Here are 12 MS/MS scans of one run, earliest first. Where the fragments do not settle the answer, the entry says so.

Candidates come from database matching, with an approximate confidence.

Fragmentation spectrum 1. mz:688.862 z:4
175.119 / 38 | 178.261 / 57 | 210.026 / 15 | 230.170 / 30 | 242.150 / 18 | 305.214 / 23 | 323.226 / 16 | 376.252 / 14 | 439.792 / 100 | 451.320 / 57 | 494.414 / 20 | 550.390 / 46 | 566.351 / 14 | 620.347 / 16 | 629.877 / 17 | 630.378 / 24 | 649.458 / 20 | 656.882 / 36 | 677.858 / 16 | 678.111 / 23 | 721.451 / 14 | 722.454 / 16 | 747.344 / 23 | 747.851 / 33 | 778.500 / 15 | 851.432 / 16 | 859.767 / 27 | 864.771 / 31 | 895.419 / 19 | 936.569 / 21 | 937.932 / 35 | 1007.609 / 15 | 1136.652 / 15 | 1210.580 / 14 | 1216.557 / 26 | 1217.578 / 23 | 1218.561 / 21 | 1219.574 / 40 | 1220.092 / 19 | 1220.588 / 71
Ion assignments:
m/z 175.12: y1
m/z 305.21: whole tag
m/z 439.79: y5^2
m/z 629.88: y9^2
m/z 630.38: y9^2+i
m/z 747.34: b10^2
m/z 747.85: b10^2+i
m/z 859.77: b18^3
m/z 895.42: b5
Sequence: [TMTpro]-TEC[Carbamidomethyl]AETPRDEPPADGTLK[TMTpro]R isolated at M+1, probability 40%

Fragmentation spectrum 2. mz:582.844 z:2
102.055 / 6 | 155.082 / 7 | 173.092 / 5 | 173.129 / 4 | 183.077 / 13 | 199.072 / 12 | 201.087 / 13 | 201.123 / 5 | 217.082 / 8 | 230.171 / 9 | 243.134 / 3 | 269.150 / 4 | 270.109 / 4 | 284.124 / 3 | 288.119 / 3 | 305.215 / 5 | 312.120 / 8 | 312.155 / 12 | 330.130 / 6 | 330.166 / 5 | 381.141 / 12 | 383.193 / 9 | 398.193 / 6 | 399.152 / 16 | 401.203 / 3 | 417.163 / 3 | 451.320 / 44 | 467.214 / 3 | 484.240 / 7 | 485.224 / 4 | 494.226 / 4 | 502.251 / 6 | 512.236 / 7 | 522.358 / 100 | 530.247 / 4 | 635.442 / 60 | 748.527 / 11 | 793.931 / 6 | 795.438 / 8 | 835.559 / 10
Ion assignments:
m/z 102.06: a1
m/z 173.09: a2
m/z 173.13: internal SL-CO
m/z 183.08: b2-H2O
m/z 199.07: internal ES-H2O
m/z 201.09: b2
m/z 201.12: internal SL
m/z 217.08: internal ES
m/z 270.11: internal AES-H2O
m/z 288.12: internal AES
m/z 305.22: whole tag
m/z 312.12: b3-H2O
m/z 312.16: internal ESL-H2O
m/z 330.13: b3
m/z 330.17: internal ESL
m/z 399.15: b4-H2O
m/z 401.20: internal AESL
m/z 417.16: b4
m/z 451.32: y1
m/z 502.25: a5
m/z 512.24: b5-H2O
m/z 522.36: y2
m/z 530.25: b5
m/z 635.44: y3
m/z 748.53: y4
m/z 835.56: y5
Sequence: EAESLIAK[TMTpro], probability 99%
Monoisotopic mass: 1163.6722 Da
Intensity explained: 81%
Residues the ladder does not order: E1-A2

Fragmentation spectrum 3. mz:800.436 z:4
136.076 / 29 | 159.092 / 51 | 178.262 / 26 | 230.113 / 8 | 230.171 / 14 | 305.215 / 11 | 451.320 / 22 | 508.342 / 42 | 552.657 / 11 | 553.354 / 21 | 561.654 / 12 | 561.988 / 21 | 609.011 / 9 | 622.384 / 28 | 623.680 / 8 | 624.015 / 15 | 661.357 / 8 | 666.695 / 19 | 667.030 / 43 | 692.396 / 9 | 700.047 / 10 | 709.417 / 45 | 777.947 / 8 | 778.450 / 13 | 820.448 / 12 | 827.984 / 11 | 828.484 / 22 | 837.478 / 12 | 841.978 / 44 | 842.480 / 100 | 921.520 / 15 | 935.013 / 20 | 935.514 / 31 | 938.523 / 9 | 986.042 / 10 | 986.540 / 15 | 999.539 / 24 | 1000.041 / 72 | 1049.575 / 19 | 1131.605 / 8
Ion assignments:
m/z 136.08: imm. Y
m/z 159.09: imm. W
m/z 230.11: internal TQ
m/z 305.22: whole tag
m/z 451.32: y1
m/z 508.34: y2
m/z 553.35: b4^2
m/z 561.65: b10^3
m/z 561.99: b10^3+i
m/z 622.38: y3
m/z 623.68: b11^3
m/z 624.02: b11^3+i
m/z 666.70: b12^3
m/z 667.03: b12^3+i
m/z 692.40: y4-NH3
m/z 709.42: y4
m/z 777.95: b9^2
m/z 778.45: b9^2+i
m/z 820.45: y5-NH3
m/z 837.48: y5
m/z 841.98: b10^2
m/z 842.48: b10^2+i
m/z 935.01: b11^2
m/z 935.51: b11^2+i
m/z 938.52: y6
m/z 999.54: b12^2
m/z 1000.04: b12^2+i
Sequence: [TMTpro]-K[TMTpro]RPDFASSGQWEVYTQSNGK[TMTpro] isolated at M+1, probability 98%
Monoisotopic mass: 3196.7087 Da
Intensity explained: 80%
Residues the ladder does not order: K1-D4, F5-G9, V13-Y14

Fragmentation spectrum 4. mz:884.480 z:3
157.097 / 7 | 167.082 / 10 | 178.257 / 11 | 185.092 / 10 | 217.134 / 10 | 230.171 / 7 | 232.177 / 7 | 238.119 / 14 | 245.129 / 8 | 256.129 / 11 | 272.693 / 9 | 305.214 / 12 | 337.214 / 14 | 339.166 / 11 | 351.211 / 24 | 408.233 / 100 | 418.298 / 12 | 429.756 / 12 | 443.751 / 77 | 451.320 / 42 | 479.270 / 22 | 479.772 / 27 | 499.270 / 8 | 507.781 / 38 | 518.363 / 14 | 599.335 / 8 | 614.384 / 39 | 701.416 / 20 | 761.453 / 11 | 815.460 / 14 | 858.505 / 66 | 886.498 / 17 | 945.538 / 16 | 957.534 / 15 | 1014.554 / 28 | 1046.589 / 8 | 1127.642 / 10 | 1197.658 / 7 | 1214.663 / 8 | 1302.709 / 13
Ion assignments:
m/z 238.12: internal SAP-H2O
m/z 256.13: internal SAP
m/z 305.21: whole tag
m/z 418.30: b1
m/z 429.76: y4^2
m/z 451.32: y1
m/z 614.38: y2
m/z 701.42: b4-CH4SO
m/z 761.45: y3
m/z 815.46: b5-CH4SO
m/z 858.51: y4
m/z 886.50: b6-CH4SO
m/z 945.54: y5
m/z 957.53: b7-CH4SO
m/z 1014.55: b8-CH4SO
m/z 1046.59: y6
m/z 1127.64: b9-CH4SO
Sequence: [TMTpro]-IM[Oxidation]AENAAGISAPSATSPFYK[TMTpro] isolated at M+1, probability 85%
Monoisotopic mass: 2649.3969 Da
Intensity explained: 44%
Residues the ladder does not order: M2-A14

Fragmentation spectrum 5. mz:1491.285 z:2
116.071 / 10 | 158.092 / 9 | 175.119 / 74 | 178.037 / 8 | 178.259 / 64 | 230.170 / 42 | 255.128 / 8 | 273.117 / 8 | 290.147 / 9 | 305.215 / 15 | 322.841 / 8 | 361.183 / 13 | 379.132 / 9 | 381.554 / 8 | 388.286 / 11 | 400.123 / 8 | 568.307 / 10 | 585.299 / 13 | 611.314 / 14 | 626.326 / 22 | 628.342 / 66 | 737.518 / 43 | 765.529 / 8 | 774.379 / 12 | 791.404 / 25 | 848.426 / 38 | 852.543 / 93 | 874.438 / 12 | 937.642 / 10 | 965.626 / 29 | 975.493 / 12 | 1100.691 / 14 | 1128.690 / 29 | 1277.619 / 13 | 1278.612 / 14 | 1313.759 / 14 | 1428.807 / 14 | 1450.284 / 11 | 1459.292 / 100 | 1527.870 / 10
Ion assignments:
m/z 158.09: y1-NH3
m/z 175.12: y1
m/z 273.12: y2-NH3
m/z 290.15: y2
m/z 305.22: whole tag
m/z 361.18: y3
m/z 611.31: y6-NH3
m/z 628.34: y6
m/z 737.52: b1
m/z 774.38: y7-NH3
m/z 791.40: y7
m/z 852.54: b2
m/z 874.44: y8-CH4SO
m/z 937.64: a3
m/z 965.63: b3
m/z 975.49: y9-CH4SO
m/z 1100.69: a4
m/z 1128.69: b4
m/z 1277.62: y13-CH4SO
m/z 1278.61: y13-CH4SO+i
m/z 1428.81: b7
m/z 1459.29: parent-CH4SO^2
m/z 1527.87: b8
Sequence: [TMTpro]-K[TMTpro]DLYANN[Deamidated]VLSGGTTM[Oxidation]YPGIADR, probability 85%; else [TMTpro]-K[TMTpro]DLYAN[Deamidated]NVLSGGTTM[Oxidation]YPGIADR, probability 5%
Monoisotopic mass: 2980.5461 Da
Intensity explained: 69%
Residues the ladder does not order: A5-N7, L9-M15, P17-I19

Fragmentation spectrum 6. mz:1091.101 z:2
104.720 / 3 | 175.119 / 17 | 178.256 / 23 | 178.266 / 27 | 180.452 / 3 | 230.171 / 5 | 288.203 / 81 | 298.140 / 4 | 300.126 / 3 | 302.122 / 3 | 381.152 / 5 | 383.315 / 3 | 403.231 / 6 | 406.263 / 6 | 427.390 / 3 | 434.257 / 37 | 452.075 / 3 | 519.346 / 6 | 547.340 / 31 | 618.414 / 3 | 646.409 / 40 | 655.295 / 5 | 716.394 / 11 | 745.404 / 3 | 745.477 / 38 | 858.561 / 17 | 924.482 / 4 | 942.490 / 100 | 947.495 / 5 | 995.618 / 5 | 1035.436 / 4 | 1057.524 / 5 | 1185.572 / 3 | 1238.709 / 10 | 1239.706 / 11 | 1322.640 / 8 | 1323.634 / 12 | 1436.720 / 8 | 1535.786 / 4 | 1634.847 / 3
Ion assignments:
m/z 175.12: y1
m/z 288.20: y2
m/z 298.14: internal PEA
m/z 381.15: internal HQD
m/z 403.23: y3
m/z 406.26: a1
m/z 434.26: b1
m/z 519.35: a2
m/z 547.34: b2
m/z 618.41: a3
m/z 646.41: b3
m/z 655.30: internal PEALED
m/z 716.39: y6
m/z 745.48: b4
m/z 858.56: b5
m/z 924.48: y8-H2O
m/z 942.49: y8
m/z 995.62: b6
m/z 1057.52: y9
m/z 1185.57: y10
m/z 1238.71: b8
m/z 1239.71: b8+i
m/z 1322.64: y11
m/z 1323.63: y11+i
Sequence: [TMTpro]-EIVVIHQDPEALEDIR isolated at M+1, probability 95%
Monoisotopic mass: 2179.1809 Da
Intensity explained: 82%
Residues the ladder does not order: P9-E10, A11-E13

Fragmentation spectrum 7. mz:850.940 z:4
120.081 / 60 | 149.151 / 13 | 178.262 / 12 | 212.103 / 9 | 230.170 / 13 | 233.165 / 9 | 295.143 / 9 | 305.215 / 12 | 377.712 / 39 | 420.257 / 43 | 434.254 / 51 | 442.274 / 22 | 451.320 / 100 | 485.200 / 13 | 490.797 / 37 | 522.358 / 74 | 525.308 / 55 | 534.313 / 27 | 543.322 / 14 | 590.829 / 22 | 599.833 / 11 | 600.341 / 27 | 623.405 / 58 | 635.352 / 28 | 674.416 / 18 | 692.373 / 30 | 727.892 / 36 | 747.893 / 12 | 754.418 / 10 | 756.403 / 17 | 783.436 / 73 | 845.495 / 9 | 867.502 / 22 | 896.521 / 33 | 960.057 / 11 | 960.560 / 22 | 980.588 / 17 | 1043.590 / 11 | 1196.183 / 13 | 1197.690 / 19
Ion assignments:
m/z 120.08: imm. F
m/z 212.10: internal PN
m/z 295.14: internal FF
m/z 305.22: whole tag
m/z 377.71: b5^2
m/z 434.25: b6^2
m/z 442.27: b1
m/z 451.32: y1
m/z 485.20: internal PNTN[Deamidated]G
m/z 490.80: b7^2
m/z 522.36: y2
m/z 525.31: b2-H2O
m/z 534.31: b8^2
m/z 543.32: b2
m/z 590.83: b9-H2O^2
m/z 599.83: b9^2
m/z 600.34: b3
m/z 623.41: y3
m/z 635.35: b10^2
m/z 692.37: b11^2
m/z 727.89: b12^2
m/z 747.89: b13-NH3^2
m/z 754.42: b5
m/z 756.40: b13^2
m/z 783.44: y4
m/z 867.50: b6
m/z 896.52: y5
m/z 980.59: b7
m/z 1043.59: y6
Sequence: [TMTpro]-HTGPGILSMANAGPNTN[Deamidated]GSQFFIC[Carbamidomethyl]TAK[TMTpro], probability 70%; else [TMTpro]-HTGPGILSMANAGPN[Deamidated]TNGSQFFIC[Carbamidomethyl]TAK[TMTpro], probability 10%; else [TMTpro]-HTGPGILSMANAGPNTNGSQ[Deamidated]FFIC[Carbamidomethyl]TAK[TMTpro], probability 5%
Positional isomers that this scan does not fully resolve.

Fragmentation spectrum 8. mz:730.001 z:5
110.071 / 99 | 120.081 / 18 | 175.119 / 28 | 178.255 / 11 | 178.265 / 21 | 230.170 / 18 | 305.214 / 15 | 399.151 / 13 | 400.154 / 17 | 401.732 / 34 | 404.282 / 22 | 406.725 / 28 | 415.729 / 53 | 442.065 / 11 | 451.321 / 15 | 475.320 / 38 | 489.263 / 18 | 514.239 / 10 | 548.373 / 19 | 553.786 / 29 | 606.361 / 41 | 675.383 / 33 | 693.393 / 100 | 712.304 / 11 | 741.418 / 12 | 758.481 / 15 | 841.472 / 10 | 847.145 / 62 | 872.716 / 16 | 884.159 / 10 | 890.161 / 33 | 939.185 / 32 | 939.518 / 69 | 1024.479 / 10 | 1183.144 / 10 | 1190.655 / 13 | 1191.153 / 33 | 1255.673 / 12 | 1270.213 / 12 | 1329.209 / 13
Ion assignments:
m/z 110.07: imm. H
m/z 120.08: imm. F
m/z 175.12: y1
m/z 305.21: whole tag
m/z 404.28: b1
m/z 406.73: b5-H2O^2
m/z 415.73: b5^2
m/z 475.32: b2
m/z 489.26: b6^2
m/z 553.79: b7^2
m/z 606.36: b3
m/z 675.38: b4-H2O
m/z 693.39: b4
m/z 758.48: y10^2
m/z 847.15: y18^3
m/z 890.16: y19^3
m/z 939.19: y20^3
m/z 939.52: y20^3+i
m/z 1270.21: y18^2
Sequence: [TMTpro]-VAMSHFEPSEYIRYDLLEK[TMTpro]NINIVR isolated at M+1, probability 90%
Monoisotopic mass: 3643.9682 Da
Intensity explained: 70%
Residues the ladder does not order: P8-D15, L16-V24

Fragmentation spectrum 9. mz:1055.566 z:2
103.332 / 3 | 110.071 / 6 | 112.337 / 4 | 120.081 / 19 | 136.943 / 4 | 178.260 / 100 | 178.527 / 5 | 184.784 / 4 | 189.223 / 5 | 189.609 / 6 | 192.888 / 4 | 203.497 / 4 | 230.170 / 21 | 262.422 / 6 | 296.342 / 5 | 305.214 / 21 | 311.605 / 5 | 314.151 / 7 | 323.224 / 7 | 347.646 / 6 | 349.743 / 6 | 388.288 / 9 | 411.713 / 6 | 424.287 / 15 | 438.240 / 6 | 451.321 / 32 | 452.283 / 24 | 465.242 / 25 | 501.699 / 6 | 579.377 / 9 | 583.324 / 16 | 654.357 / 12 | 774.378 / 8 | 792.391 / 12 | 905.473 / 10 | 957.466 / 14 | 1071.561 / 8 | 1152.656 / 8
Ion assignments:
m/z 120.08: imm. F
m/z 305.21: whole tag
m/z 424.29: a1
m/z 451.32: y1
m/z 452.28: b1
m/z 579.38: y2
m/z 583.32: b2
m/z 654.36: b3
m/z 957.47: b6
m/z 1152.66: y7
Sequence: [TMTpro]-FMATSDLMSELQK[TMTpro] isolated at M+1, probability 99%
Monoisotopic mass: 2108.1143 Da
Intensity explained: 37%
Residues the ladder does not order: T4-D6, L7-L11

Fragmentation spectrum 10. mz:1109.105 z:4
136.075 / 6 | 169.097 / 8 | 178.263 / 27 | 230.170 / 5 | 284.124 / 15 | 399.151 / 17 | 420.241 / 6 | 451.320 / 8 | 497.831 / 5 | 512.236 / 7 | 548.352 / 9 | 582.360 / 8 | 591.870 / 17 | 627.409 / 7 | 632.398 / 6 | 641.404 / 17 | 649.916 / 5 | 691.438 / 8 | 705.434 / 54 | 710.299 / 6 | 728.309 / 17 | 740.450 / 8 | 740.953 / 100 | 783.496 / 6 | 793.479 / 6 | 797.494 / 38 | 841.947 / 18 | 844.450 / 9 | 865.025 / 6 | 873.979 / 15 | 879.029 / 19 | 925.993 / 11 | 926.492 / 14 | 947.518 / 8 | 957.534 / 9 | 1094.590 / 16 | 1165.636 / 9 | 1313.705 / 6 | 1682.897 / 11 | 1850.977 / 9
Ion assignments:
m/z 136.08: imm. Y
m/z 169.10: internal PA
m/z 284.12: internal PAD
m/z 399.15: internal PADD
m/z 497.83: b4^2
m/z 512.24: internal PADDL
m/z 548.35: b5^2
m/z 591.87: b6^2
m/z 632.40: b7-H2O^2
m/z 641.40: b7^2
m/z 705.43: b8^2
m/z 740.95: b9^2
m/z 797.49: b10^2
m/z 841.95: y16^2
m/z 844.45: y8
m/z 879.03: b11^2
m/z 925.99: y18^2
m/z 926.49: y18^2+i
m/z 957.53: y9
m/z 1094.59: y10
m/z 1165.64: y11
m/z 1682.90: y16
m/z 1850.98: y18
Sequence: [TMTpro]-K[TMTpro]GSITSVQAIYVPADDLTDPAPATTFAHLD[Dehydrated]ATTVLSR, probability 15%; else [TMTpro]-K[TMTpro]GSITSVQAIYVPADDLTDPAPATTFAHLDATTVLS[Dehydrated]R, probability 10%; else [TMTpro]-K[TMTpro]GSITSVQAIYVPADDLTDPAPATTFAHLDAT[Dehydrated]TVLSR, probability 5%; else [TMTpro]-K[TMTpro]GSITSVQAIYVPADDLTDPAPATTFAHLDATT[Dehydrated]VLSR, probability 5%
Positional isomers that this scan does not fully resolve.

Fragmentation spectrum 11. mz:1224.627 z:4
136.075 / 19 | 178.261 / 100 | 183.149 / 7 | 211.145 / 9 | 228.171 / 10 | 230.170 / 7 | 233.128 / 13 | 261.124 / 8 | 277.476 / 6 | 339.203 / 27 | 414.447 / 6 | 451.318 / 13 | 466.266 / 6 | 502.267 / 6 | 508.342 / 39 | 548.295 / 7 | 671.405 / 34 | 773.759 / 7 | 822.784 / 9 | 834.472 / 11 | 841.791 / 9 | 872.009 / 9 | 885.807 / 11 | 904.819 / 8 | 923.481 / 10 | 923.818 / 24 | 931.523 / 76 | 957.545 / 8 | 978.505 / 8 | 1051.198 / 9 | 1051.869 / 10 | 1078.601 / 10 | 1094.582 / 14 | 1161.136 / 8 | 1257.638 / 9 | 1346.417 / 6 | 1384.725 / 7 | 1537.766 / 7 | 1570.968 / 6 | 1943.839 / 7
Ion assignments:
m/z 136.08: imm. Y
m/z 183.15: internal PL-CO
m/z 211.15: internal PL
m/z 233.13: internal YP-CO
m/z 261.12: internal YP
m/z 339.20: internal PLQ
m/z 451.32: y1
m/z 466.27: y5^2
m/z 502.27: internal PLQY
m/z 508.34: y2
m/z 671.41: y3
m/z 773.76: b12^3
m/z 822.78: b13^3
m/z 834.47: y4
m/z 841.79: b14^3
m/z 872.01: b7^2
m/z 923.48: b17^3
m/z 923.82: b17^3+i
m/z 931.52: y5
m/z 957.55: b9^2
m/z 1051.20: b20^3
m/z 1078.60: b11^2
m/z 1094.58: y6
m/z 1257.64: y7
m/z 1384.73: b17^2
Sequence: [TMTpro]-DEDK[TMTpro]DK[TMTpro]VGNIEYFGMGGYYGFPLQYYPYYGK[TMTpro] isolated at M+2, probability 65%; else [TMTpro]-DEDK[TMTpro]DK[TMTpro]VGNIEYFGMGGYYGFPLQ[Deamidated]YYPYYGK[TMTpro] isolated at M+1, probability 30%
The 1 Da shift has two readings: isotope or deamidation.

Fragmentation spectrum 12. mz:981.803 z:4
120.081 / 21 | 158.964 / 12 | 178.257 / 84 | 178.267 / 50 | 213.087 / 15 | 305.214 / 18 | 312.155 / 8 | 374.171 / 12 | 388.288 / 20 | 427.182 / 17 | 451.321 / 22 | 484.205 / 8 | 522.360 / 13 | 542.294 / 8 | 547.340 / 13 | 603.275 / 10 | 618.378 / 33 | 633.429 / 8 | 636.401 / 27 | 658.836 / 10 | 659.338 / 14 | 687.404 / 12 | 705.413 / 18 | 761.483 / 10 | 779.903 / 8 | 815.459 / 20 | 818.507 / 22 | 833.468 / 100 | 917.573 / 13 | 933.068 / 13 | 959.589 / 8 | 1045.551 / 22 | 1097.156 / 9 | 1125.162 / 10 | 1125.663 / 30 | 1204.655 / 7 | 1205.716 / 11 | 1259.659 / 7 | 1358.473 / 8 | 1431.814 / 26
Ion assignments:
m/z 120.08: imm. F
m/z 213.09: internal PD
m/z 305.21: whole tag
m/z 312.16: internal PDV
m/z 374.17: internal PEF
m/z 427.18: internal PDVD
m/z 451.32: y1
m/z 484.21: internal PDVDG
m/z 522.36: y2
m/z 547.34: b2
m/z 618.38: b3
m/z 633.43: internal SLK[TMTpro]
m/z 636.40: y3
m/z 687.40: b4-H2O
m/z 705.41: b4
m/z 815.46: b5-H2O
m/z 833.47: b5
m/z 959.59: y6
m/z 1045.55: b7
m/z 1125.16: y16^2
m/z 1205.72: y8
m/z 1259.66: b9
m/z 1431.81: y10
Sequence: [TMTpro]-ELASQPDVDGFLVGGASLK[TMTpro]PEFVD[Dehydrated]IINAK[TMTpro], probability 35%

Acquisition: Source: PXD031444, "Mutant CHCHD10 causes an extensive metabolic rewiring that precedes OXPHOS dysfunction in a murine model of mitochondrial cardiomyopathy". The biological material was derived from Mus musculus. The enzyme used for digestion was trypsin. The spectra come from Orbitrap Fusion Lumos, and fragmentation was by HCD.